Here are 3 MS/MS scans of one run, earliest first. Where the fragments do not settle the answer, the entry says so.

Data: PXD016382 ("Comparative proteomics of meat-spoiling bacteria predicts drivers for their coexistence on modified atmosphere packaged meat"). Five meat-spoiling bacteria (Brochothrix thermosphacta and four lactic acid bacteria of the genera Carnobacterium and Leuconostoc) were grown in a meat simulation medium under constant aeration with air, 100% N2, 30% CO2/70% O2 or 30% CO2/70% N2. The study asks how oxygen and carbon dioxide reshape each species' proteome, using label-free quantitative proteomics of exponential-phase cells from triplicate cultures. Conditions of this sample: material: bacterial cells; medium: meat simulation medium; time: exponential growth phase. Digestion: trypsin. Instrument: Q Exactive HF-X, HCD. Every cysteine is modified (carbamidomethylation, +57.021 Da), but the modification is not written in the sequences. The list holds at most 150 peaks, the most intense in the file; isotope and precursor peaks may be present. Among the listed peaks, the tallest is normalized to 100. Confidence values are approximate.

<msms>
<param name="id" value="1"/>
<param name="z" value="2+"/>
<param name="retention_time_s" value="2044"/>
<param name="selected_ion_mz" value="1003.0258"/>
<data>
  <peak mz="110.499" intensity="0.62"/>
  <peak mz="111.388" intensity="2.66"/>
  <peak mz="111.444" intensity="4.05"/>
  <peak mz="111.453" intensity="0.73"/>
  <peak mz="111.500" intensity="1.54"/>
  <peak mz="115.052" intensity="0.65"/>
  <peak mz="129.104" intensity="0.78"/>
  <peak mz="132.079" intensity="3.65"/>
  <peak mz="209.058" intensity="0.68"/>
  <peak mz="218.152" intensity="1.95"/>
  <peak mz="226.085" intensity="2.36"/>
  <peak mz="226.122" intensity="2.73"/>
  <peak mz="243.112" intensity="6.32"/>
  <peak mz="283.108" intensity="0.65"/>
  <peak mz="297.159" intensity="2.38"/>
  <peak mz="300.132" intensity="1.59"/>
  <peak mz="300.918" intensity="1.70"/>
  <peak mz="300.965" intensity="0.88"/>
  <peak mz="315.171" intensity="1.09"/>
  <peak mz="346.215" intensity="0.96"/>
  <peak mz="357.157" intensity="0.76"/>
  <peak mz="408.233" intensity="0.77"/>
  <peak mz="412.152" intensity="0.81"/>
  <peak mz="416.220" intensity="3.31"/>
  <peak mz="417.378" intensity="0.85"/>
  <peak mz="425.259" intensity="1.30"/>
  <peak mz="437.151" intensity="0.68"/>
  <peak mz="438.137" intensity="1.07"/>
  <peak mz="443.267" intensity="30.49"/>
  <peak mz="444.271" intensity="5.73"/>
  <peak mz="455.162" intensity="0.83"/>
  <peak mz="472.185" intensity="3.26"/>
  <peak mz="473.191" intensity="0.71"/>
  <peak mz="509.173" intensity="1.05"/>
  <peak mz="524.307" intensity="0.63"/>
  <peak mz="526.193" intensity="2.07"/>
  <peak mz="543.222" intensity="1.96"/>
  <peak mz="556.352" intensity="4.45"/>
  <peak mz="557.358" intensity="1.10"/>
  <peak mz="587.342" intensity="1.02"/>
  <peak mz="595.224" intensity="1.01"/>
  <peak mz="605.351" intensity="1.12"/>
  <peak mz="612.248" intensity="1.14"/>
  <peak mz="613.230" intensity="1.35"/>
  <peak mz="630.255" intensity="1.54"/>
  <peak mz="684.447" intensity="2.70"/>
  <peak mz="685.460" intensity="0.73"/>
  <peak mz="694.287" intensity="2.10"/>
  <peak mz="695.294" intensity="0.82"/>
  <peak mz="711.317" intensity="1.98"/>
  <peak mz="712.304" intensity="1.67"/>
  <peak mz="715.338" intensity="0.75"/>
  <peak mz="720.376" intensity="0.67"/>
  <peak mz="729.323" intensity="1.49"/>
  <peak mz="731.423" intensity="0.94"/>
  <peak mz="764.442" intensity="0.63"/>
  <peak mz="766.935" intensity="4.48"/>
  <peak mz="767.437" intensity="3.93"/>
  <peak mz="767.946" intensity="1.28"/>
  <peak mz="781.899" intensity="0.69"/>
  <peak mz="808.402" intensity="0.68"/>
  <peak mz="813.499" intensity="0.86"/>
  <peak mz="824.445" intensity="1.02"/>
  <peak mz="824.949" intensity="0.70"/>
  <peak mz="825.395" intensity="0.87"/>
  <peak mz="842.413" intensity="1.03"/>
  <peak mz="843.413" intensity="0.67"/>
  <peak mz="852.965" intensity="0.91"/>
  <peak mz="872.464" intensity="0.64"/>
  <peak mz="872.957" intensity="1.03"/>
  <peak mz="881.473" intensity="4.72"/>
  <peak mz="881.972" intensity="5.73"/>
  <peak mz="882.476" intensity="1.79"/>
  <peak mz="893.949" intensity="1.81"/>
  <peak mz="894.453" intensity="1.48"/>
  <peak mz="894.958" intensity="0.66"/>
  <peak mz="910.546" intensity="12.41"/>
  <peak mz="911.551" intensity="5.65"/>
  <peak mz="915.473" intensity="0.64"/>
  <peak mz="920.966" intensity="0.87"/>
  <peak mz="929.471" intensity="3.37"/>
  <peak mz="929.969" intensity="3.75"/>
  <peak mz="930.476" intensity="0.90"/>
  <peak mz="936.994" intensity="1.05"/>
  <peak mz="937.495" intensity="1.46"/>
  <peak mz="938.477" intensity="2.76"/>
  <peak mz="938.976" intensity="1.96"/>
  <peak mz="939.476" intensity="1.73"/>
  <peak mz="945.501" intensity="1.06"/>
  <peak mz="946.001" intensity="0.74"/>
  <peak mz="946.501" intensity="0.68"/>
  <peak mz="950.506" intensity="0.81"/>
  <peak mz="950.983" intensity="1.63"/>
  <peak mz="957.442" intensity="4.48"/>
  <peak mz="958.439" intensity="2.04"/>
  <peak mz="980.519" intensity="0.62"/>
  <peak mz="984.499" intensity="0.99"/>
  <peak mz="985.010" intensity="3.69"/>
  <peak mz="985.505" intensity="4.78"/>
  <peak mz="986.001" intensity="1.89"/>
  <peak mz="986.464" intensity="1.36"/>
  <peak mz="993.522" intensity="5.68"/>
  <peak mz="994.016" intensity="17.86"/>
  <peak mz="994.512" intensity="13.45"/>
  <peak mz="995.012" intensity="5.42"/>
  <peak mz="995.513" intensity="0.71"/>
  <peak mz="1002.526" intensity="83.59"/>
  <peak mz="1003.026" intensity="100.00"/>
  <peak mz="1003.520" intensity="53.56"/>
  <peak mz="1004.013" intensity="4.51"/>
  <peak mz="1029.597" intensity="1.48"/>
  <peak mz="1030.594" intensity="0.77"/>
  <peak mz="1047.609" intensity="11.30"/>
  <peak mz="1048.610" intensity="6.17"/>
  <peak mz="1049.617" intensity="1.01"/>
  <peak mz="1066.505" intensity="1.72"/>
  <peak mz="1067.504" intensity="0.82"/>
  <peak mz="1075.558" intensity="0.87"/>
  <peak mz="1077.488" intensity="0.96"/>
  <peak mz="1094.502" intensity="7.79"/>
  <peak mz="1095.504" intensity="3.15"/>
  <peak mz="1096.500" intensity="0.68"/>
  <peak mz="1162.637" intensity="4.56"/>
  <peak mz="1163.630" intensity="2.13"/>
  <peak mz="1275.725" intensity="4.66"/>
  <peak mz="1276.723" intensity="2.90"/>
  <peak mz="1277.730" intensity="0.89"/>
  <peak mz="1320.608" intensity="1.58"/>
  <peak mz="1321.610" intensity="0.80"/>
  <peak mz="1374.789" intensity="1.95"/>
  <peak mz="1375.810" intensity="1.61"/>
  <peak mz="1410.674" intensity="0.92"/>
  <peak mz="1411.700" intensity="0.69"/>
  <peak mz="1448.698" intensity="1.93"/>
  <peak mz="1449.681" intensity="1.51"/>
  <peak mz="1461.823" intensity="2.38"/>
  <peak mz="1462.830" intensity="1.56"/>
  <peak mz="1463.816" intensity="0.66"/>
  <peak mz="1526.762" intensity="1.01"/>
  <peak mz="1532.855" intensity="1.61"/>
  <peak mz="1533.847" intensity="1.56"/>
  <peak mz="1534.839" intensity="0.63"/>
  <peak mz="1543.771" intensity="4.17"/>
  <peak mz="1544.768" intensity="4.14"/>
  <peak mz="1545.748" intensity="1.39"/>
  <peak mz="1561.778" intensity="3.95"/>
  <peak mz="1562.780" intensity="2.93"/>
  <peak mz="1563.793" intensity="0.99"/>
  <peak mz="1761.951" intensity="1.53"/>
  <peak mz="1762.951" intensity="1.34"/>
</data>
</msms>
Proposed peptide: NQGGDASVIDHPEKLPQAK as its M+1 isotope
ID confidence: 99%
Molecular formula: C85H138N26O30 | Backbone bonds with an ion: 18 of 18 | Source protein: Pyrimidine-nucleoside phosphorylase (RAK27_09365, A0AAW9JZE4) | Position in protein: 315-333 | Order not fixed by the main ion series: none
Marked peaks: 115.052 int GG, 129.104 y1-H2O, 218.152 y2, 226.085 b2-NH3, 226.122 int PQ, 243.112 b2, 283.108 b3-NH3, 297.159 int PQA, 300.132 b3, 346.215 y3, 357.157 b4, 425.259 y4-H2O, 443.267 y4, 444.271 y4 M+1, 455.162 b5-NH3, 472.185 b5, 473.191 b5 M+1, 524.307 y9(2+), 526.193 b6-NH3, 543.222 b6, 556.352 y5, 557.358 y5 M+1, 612.248 b7-H2O, 613.230 b7-NH3, 630.255 b7, 684.447 y6, 711.317 b8-H2O, 712.304 b8-NH3, 729.323 b8, 731.423 y13(2+), 766.935 y14(2+), 767.437 y14(2+) M+1, 813.499 y7, 824.445 y15(2+), 824.949 y15(2+) M+1, 842.413 b9, 843.413 b9 M+1, 852.965 y16(2+), 872.464 y17-H2O(2+), 872.957 y17-NH3(2+), 881.473 y17(2+), 881.972 y17(2+) M+1, 882.476 y17(2+) M+2, 893.949 b17(2+), 894.453 b17(2+) M+1, 894.958 b17(2+) M+2, 910.546 y8, 911.551 y8 M+1, 920.966 b18-NH3(2+), 929.471 b18(2+), 929.969 b18(2+) M+1, 930.476 b18(2+) M+2, 936.994 y18-NH3(2+), 937.495 y18-NH3(2+) M+1, 945.501 y18(2+), 946.001 y18(2+) M+1, 946.501 y18(2+) M+2, 957.442 b10, 958.439 b10 M+1, 993.522 prec-H2O(2+), 994.016 prec-NH3(2+), 994.512 prec-NH3(2+) M+1, 995.012 prec-NH3(2+) M+2, 995.513 prec-NH3(2+) M+3, 1002.526 prec(2+), 1003.026 prec(2+) M+1, 1003.520 prec(2+) M+2, 1004.013 prec(2+) M+3, 1029.597 y9-H2O, 1030.594 y9-H2O M+1, 1047.609 y9, 1048.610 y9 M+1, 1049.617 y9 M+2, 1066.505 a11, 1067.504 a11 M+1, 1094.502 b11, 1095.504 b11 M+1, 1096.500 b11 M+2, 1162.637 y10, 1163.630 y10 M+1, 1275.725 y11, 1276.723 y11 M+1, 1277.730 y11 M+2, 1320.608 b13, 1321.610 b13 M+1, 1374.789 y12, 1448.698 b14, 1461.823 y13, 1462.830 y13 M+1, 1532.855 y14, 1533.847 y14 M+1, 1534.839 y14 M+2, 1543.771 b15-H2O, 1544.768 b15-H2O M+1, 1561.778 b15, 1562.780 b15 M+1, 1563.793 b15 M+2, 1761.951 y17, 1762.951 y17 M+1

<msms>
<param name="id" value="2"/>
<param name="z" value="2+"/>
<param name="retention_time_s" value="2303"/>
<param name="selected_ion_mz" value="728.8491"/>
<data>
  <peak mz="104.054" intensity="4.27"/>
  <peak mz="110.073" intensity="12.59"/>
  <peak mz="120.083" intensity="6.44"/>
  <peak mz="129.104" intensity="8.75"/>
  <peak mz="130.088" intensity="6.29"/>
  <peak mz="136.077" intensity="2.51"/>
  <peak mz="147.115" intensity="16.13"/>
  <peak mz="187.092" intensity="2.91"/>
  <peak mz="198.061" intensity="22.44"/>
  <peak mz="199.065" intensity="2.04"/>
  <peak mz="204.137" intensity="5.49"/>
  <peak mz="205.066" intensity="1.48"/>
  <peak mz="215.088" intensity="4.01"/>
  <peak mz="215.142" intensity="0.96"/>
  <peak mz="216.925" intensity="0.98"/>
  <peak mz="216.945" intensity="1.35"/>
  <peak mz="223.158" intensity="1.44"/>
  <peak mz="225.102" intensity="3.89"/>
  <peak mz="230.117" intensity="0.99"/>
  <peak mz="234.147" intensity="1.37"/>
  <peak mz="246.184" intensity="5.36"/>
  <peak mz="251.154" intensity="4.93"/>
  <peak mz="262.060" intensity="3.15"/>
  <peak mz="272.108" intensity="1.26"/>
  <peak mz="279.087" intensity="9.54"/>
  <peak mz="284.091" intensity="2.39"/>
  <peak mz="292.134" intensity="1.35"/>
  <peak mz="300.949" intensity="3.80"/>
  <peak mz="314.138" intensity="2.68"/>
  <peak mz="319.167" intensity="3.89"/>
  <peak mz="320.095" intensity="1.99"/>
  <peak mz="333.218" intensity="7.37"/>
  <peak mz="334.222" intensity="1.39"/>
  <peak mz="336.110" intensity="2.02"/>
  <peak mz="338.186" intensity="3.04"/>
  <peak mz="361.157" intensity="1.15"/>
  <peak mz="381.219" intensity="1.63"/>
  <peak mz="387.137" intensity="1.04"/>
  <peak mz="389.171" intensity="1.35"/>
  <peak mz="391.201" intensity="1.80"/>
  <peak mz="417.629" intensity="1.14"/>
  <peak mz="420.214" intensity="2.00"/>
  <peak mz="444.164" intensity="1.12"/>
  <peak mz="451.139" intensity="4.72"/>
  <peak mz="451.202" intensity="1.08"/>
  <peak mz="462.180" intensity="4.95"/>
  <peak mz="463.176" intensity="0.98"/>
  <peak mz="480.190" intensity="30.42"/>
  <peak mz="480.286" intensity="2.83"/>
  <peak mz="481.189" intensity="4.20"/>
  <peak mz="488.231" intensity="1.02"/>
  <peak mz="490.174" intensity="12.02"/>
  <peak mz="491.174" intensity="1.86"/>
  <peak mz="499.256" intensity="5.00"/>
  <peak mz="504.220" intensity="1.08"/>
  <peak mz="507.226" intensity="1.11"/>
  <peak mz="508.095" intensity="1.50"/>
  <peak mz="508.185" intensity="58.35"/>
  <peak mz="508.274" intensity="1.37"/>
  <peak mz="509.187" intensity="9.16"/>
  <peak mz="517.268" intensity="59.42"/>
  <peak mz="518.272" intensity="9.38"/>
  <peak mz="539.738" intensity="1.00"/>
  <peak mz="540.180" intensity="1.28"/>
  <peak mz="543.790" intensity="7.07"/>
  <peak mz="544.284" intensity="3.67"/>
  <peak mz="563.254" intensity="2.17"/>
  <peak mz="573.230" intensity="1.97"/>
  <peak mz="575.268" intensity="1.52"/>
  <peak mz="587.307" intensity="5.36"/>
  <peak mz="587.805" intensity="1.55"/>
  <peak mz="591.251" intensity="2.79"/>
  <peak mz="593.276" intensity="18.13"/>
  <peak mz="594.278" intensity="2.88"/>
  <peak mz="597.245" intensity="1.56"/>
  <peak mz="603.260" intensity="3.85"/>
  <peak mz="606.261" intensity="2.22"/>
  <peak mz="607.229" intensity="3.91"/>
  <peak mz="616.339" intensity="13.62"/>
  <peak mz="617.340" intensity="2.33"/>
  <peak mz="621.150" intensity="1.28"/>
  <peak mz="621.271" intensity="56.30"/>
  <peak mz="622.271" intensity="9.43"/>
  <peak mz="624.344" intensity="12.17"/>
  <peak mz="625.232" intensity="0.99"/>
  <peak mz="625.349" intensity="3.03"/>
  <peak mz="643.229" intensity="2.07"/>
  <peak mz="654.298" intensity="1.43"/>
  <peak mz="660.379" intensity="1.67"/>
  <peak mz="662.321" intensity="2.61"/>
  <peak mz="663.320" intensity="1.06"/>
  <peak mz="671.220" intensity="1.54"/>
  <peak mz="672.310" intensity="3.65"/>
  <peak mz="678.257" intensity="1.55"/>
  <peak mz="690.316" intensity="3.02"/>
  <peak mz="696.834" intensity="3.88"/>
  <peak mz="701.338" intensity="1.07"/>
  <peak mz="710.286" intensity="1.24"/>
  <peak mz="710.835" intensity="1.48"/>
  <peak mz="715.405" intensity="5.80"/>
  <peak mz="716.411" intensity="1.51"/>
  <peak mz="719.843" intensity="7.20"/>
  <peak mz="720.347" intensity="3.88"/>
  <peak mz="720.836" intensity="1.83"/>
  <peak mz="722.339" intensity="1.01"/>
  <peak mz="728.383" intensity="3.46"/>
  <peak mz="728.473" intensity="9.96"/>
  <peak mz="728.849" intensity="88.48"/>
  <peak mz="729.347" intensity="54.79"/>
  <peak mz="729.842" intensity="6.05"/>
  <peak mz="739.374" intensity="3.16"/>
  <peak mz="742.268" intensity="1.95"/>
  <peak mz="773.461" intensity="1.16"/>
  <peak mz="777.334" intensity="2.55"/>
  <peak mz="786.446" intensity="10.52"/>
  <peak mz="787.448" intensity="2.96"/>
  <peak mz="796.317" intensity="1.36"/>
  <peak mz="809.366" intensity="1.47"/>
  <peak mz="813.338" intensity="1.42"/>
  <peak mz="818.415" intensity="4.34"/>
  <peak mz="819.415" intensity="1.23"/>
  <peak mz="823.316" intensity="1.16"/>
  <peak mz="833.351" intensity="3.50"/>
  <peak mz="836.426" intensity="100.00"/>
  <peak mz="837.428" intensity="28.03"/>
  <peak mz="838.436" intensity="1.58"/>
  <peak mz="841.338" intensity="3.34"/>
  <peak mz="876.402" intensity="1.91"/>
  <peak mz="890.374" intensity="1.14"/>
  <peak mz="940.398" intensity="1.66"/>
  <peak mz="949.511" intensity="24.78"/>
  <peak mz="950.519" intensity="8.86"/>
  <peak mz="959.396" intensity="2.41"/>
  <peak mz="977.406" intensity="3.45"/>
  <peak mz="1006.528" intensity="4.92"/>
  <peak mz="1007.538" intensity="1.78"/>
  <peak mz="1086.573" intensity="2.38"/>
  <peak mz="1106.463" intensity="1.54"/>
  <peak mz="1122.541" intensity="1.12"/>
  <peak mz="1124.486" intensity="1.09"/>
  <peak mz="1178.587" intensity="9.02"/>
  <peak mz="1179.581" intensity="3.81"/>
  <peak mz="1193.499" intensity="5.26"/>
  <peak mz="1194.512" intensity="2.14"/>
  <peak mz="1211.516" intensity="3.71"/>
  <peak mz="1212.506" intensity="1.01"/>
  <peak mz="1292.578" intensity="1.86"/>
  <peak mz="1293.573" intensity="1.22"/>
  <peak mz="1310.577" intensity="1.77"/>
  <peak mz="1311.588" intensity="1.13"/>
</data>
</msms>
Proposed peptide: N[-17.0265]GESHLPDGSFSVK
ID confidence: 70%
Other contenders: other, probability 30%
Marked peaks: 110.073 imm. H, 120.083 imm. F, 129.104 y1-H2O, 130.088 y1-NH3, 147.115 y1, 223.158 int HL-CO, 225.102 int SH, 246.184 y2, 251.154 int HL, 284.091 b3, 292.134 int GSF, 333.218 y3, 334.222 y3 M+1, 338.186 int SHL, 480.190 a5, 480.286 y4, 481.189 a5 M+1, 490.174 b5-H2O, 491.174 b5-H2O M+1, 508.185 b5, 509.187 b5 M+1, 543.790 y10(2+), 587.307 y11(2+), 587.805 y11(2+) M+1, 591.251 int PDGSFS, 593.276 a6, 594.278 a6 M+1, 603.260 b6-H2O, 606.261 b12(2+), 621.271 b6, 622.271 b6 M+1, 624.344 y6, 625.349 y6 M+1, 719.843 prec-H2O(2+), 720.347 prec-H2O(2+) M+1, 722.339 y7-NH3, 728.849 prec(2+), 729.347 prec(2+) M+1, 739.374 y7, 818.415 y8-H2O, 819.415 y8-H2O M+1, 833.351 b8, 836.426 y8, 837.428 y8 M+1, 838.436 y8 M+2, 890.374 b9, 949.511 y9, 950.519 y9 M+1, 959.396 b10-H2O, 977.406 b10, 1086.573 y10, 1106.463 b11-H2O, 1124.486 b11, 1193.499 b12-H2O, 1194.512 b12-H2O M+1, 1211.516 b12, 1292.578 b13-H2O, 1293.573 b13-H2O M+1, 1310.577 b13, 1311.588 b13 M+1

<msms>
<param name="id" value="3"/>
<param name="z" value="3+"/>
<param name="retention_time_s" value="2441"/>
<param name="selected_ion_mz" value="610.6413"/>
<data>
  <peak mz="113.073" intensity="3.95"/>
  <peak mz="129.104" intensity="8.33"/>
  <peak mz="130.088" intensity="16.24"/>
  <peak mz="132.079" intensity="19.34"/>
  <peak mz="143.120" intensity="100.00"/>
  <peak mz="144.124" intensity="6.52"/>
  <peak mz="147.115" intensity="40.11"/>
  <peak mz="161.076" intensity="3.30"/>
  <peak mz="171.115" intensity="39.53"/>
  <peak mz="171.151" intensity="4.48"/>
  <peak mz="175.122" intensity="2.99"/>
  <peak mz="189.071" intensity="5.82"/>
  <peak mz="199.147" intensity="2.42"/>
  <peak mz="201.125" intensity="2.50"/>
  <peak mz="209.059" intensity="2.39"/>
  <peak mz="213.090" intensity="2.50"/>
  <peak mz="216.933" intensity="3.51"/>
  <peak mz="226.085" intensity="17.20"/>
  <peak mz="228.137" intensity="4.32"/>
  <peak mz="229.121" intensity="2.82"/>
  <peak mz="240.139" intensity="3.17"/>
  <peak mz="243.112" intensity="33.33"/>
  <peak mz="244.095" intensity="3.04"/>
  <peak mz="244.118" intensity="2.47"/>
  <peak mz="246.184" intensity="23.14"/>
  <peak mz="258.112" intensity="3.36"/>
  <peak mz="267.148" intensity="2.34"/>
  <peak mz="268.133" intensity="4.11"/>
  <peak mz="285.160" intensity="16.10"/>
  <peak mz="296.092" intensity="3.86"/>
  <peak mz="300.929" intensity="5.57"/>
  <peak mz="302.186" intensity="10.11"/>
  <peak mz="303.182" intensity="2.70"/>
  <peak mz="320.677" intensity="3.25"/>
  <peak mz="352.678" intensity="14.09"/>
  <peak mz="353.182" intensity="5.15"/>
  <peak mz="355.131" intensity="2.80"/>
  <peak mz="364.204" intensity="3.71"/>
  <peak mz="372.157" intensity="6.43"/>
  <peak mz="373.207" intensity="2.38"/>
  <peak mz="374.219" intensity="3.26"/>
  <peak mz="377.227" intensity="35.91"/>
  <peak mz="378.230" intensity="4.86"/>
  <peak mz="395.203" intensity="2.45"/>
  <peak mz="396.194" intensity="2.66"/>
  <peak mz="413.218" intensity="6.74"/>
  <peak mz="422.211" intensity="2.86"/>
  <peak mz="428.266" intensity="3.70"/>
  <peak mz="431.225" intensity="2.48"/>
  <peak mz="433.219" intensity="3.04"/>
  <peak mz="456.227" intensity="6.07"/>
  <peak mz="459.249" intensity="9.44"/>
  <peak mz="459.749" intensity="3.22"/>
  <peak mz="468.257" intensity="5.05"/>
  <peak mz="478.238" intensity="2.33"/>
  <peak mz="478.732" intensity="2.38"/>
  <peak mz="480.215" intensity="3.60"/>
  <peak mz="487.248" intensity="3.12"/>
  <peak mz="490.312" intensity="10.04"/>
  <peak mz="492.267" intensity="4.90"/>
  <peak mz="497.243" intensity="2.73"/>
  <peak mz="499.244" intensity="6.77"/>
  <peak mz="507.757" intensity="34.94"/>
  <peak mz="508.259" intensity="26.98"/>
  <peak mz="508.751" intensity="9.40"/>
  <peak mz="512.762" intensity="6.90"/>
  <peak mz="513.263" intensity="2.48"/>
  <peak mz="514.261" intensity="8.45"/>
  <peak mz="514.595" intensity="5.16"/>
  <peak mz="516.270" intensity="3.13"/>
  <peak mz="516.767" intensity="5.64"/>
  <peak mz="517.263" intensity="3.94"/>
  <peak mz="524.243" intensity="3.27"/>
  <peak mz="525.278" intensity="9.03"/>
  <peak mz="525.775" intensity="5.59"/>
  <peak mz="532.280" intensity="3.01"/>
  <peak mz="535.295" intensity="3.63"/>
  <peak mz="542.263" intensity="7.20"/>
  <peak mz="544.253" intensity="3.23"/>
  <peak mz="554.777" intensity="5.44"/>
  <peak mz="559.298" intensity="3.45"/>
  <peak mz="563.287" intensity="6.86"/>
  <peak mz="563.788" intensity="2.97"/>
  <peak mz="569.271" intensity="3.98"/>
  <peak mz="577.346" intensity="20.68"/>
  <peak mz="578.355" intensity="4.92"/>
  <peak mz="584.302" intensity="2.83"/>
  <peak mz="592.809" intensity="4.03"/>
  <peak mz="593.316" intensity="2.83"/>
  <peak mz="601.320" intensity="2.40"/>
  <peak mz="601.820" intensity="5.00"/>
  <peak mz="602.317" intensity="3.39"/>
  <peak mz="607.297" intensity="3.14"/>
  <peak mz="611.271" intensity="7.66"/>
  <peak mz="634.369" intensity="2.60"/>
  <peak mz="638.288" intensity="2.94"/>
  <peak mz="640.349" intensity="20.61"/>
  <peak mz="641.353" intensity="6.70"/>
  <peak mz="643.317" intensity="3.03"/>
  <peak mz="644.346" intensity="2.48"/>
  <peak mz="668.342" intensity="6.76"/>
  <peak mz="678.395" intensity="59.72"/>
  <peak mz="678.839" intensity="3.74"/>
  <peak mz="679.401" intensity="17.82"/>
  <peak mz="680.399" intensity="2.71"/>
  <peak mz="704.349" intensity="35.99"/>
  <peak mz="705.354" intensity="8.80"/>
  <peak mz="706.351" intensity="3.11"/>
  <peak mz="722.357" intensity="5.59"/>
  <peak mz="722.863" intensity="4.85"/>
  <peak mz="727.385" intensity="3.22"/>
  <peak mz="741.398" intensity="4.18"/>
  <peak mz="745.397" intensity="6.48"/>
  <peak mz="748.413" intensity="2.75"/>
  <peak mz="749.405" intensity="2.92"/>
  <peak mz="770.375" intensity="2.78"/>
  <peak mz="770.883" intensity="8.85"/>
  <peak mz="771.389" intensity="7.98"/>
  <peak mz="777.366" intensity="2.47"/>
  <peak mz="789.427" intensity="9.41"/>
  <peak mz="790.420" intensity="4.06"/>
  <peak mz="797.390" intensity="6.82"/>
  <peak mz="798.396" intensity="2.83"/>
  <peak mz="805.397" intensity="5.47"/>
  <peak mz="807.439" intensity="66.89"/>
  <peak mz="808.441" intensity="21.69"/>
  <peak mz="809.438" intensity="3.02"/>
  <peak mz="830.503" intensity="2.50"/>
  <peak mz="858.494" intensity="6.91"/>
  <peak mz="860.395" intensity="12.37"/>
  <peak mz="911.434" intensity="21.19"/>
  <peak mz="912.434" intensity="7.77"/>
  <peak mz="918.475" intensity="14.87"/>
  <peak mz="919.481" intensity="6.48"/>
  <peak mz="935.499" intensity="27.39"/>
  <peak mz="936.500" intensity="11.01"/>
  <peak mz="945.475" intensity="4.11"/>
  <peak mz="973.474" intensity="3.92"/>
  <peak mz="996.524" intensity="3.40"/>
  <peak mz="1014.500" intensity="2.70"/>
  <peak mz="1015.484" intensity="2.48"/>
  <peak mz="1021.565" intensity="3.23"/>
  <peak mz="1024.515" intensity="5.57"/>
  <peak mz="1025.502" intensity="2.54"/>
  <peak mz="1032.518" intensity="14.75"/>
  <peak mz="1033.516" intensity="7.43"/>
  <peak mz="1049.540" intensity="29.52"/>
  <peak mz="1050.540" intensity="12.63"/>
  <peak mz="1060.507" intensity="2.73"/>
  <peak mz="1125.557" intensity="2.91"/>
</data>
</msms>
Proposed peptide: RPGEEVENLTPDIM[+15.9949]GR as its M+1 isotope
ID confidence: 99%
Molecular formula: C75H125N23O28S | Backbone bonds with an ion: 9 of 15 | Source protein: Arginine deiminase (arcA, A0AAW9JM70) | Position in protein: 21-36 | Order not fixed by the main ion series: R1-E5, I13-G15
Marked peaks: 175.122 y1, 320.677 y6-CH4SO(2+), 352.678 y6(2+), 353.182 y6(2+) M+1, 428.266 y4-CH4SO, 456.227 b8(2+), 492.267 y4, 507.757 y9-H2O(2+), 508.259 y9-H2O(2+) M+1, 512.762 b9(2+), 513.263 b9(2+) M+1, 516.767 y9(2+), 554.777 b10-NH3(2+), 563.287 b10(2+), 563.788 b10(2+) M+1, 569.271 b5, 607.297 y5, 640.349 a6, 641.353 a6 M+1, 668.342 b6, 704.349 y6, 705.354 y6 M+1, 706.351 y6 M+2, 741.398 y7-CH4SO, 797.390 b7, 798.396 b7 M+1, 805.397 y7, 911.434 b8, 912.434 b8 M+1, 918.475 y8, 919.481 y8 M+1, 996.524 a9, 1014.500 y9-H2O, 1015.484 y9-NH3, 1024.515 b9, 1032.518 y9, 1033.516 y9 M+1, 1125.557 b10